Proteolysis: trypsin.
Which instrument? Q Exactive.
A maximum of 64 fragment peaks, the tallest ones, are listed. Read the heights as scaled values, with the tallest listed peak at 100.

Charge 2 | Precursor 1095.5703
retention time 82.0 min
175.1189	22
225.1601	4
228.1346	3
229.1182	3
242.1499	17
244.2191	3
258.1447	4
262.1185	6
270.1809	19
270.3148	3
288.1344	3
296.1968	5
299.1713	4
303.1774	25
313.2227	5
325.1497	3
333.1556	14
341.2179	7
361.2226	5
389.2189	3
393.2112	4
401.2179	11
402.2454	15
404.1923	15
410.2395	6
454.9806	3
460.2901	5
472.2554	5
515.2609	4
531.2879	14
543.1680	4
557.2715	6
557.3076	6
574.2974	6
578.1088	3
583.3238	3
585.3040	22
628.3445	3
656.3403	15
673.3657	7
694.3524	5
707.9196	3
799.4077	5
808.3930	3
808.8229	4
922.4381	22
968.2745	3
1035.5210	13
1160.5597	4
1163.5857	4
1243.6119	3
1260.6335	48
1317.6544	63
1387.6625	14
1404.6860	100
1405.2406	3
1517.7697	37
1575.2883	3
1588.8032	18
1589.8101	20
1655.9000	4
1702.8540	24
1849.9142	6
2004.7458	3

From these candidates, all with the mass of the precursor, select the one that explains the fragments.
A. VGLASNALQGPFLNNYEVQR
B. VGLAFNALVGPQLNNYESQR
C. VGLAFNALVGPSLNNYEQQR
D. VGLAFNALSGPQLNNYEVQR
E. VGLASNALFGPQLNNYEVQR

Answer: D
Matched b and y ions stand at 11 for A, 10 for B, 10 for C, 19 for D and 14 for E.

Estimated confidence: 99%
Identified fragments:
1404.6860	y12
1317.6544	y11
1260.6335	y10
1517.7697	y13
303.1774	y2
1702.8540	y15
175.1189	y1
585.3040	b6-NH3
922.4381	y7
1589.8101	y14 isotope
270.1809	b3
1588.8032	y14
242.1499	int QL
402.2454	y3
404.1923	int AFNA
656.3403	b7-NH3
1387.6625	y12-NH3
531.2879	y4
333.1556	int AFN
1035.5210	y8
673.3657	b7
341.2179	b4
1849.9142	y16
262.1185	int FN
313.2227	a4
694.3524	y5
299.1713	int NAL
1163.5857	y9
258.1447	int LSG
228.1346	int LN
808.3930	y6
229.1182	int EV
389.2189	int GLAF
1243.6119	y10-NH3